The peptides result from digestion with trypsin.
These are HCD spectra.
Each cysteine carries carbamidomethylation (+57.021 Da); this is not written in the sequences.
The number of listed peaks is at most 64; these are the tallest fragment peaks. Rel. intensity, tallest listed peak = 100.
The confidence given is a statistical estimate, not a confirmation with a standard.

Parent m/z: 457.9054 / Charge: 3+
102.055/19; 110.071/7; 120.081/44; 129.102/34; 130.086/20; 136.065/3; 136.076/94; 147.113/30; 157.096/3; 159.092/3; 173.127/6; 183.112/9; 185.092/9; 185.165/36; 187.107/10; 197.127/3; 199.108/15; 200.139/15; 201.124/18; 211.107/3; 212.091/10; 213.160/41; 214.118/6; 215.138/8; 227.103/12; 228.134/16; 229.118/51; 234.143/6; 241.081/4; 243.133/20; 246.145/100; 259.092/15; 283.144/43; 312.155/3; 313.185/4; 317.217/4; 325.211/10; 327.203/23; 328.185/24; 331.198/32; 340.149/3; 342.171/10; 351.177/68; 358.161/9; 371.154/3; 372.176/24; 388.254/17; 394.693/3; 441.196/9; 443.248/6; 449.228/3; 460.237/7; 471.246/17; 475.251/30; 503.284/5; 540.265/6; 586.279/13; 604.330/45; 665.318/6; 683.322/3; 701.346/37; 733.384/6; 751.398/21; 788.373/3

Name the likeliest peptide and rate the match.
{"IEEVLSPEGSPSK": "99%"}

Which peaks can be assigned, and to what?
102.06 = imm. E | 129.10 = y1-H2O | 130.09 = y1-NH3 | 147.11 = y1 | 157.10 = y3-H2O 2+ | 215.14 = a2 | 234.14 = y2 | 243.13 = b2 | 313.19 = y3-H2O | 331.20 = y3 | 340.15 = internal EEV-H2O | 342.17 = y7-H2O 2+ | 351.18 = y7 2+ | 358.16 = internal EEV | 371.15 = internal SPEG | 372.18 = b3 | 394.69 = y8 2+ | 443.25 = a4 | 471.25 = b4 | 475.25 = y5 | 586.28 = y6-H2O | 701.35 = y7 | 788.37 = y8